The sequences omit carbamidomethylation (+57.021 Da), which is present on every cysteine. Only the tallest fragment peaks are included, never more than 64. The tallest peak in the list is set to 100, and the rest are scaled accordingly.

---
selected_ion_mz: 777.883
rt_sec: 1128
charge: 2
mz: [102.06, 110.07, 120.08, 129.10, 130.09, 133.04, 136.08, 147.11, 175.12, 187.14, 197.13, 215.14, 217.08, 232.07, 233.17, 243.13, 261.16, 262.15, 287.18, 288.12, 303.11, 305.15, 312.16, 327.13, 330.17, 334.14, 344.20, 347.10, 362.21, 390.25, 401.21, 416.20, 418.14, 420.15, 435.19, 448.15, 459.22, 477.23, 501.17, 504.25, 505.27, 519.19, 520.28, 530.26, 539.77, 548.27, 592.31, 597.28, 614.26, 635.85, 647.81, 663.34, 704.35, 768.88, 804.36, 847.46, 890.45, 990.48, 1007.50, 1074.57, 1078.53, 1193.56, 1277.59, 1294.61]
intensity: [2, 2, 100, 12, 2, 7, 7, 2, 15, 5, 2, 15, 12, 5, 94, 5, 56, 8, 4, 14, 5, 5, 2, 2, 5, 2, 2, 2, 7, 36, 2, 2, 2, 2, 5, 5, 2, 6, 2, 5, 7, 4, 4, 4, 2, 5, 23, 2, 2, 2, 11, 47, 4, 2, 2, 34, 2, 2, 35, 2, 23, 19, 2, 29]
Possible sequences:
#1 FLTDACALASDKSR (high, 99%)
Modified residues: only the fixed ones
Chemical formula: C65H107N19O23S
Backbone bonds with an ion: 12 of 13
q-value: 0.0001
Protein match: Talin rod domain-containing protein 1 (TLNRD1, Q9H1K6)
Position in protein: 193-206
Species: Homo sapiens
Measured neutral mass: 1553.751 Da
Annotation: {"imm(F)": 120.08, "imm(C(cam))": 133.04, "y1": 175.12, "int(LT-CO)": 187.14, "int(LT-H2O)": 197.13, "int(LT)": 215.14, "int(TD)": 217.08, "int(AC)": 232.07, "a2": 233.17, "b2": 261.16, "y2": 262.15, "int(TDA)": 288.12, "int(ACA)": 303.11, "int(LTD-H2O)": 312.16, "int(LTD)": 330.17, "b3-H2O": 344.20, "int(DAC)": 347.10, "b3": 362.21, "y3": 390.25, "int(LTDA)": 401.21, "int(ACAL)": 416.20, "int(DACA)": 418.14, "int(TDAC)": 448.15, "b4-H2O": 459.22, "b4": 477.23, "y9^2": 504.25, "y4": 505.27, "a5": 520.28, "b5-H2O": 530.26, "y10^2": 539.77, "b5": 548.27, "y5": 592.31, "y11^2": 597.28, "y12^2": 647.81, "y6": 663.34, "y13^2": 704.35, "prec-H2O^2": 768.88, "y8": 847.46, "y9-NH3": 990.48, "y9": 1007.50, "y10": 1078.53, "y11": 1193.56, "y12-NH3": 1277.59, "y12": 1294.61}

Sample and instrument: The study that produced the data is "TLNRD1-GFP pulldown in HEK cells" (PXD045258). The origin of the sample is Homo sapiens. Proteins were subjected to digestion with trypsin. Fragmentation by HCD; spectra measured on Orbitrap Fusion Lumos.